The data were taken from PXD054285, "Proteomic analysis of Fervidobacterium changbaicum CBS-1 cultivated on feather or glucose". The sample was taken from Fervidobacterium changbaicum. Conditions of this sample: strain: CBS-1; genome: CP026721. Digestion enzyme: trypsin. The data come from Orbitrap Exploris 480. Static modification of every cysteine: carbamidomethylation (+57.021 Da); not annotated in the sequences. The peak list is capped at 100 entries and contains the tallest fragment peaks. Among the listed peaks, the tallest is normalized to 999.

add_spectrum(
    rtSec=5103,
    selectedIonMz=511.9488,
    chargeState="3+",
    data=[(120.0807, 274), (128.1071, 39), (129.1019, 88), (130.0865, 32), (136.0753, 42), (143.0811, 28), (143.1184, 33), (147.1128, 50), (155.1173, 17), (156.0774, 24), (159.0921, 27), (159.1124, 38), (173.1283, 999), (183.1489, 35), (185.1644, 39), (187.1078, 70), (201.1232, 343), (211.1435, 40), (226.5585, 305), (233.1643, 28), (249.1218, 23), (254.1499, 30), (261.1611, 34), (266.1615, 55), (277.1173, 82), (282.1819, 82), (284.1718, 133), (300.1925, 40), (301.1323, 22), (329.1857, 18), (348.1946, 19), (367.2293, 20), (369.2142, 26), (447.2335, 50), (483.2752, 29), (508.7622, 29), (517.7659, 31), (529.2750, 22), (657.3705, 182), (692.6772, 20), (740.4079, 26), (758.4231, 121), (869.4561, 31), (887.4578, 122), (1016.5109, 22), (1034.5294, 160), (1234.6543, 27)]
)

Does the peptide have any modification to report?
No modifications to list.

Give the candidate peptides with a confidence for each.
  SLVSIFETPLYHK (0.99)

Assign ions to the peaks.
173.1283: a2, 201.1232: b2, 120.0807: immonium F, 657.3705: y5, 1034.5294: y8, 284.1718: y2, 887.4578: y7, 758.4231: y6, 129.1019: y1-H2O, 282.1819: b3-H2O, 277.1173: internal FE, 187.1078: internal VS, 266.1615: y2-H2O, 447.2335: y3, 147.1128: y1, 136.0753: immonium Y, 211.1435: internal PL, 300.1925: b3, 159.1124: internal VS-CO, 183.1489: internal PL-CO, 261.1611: internal IF, 130.0865: y1-NH3, 869.4561: y7-H2O, 517.7659: y8(2+), 508.7622: y8-H2O(2+), 233.1643: internal IF-CO, 1234.6543: y10, 369.2142: b4-H2O, 740.4079: y6-H2O, 249.1218: internal FE-CO, 1016.5109: y8-H2O, 329.1857: y5(2+)

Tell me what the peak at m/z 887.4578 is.
Identity of m/z 887.4578: y7 - the last 7 residues (ETPLYHK), charge 1+.

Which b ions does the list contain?
b2 and b3.

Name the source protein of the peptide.
Phosphate butyryltransferase (CBS1_01035, A0ABX5QPS2), residues 119 to 131.

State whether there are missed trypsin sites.
No site was missed.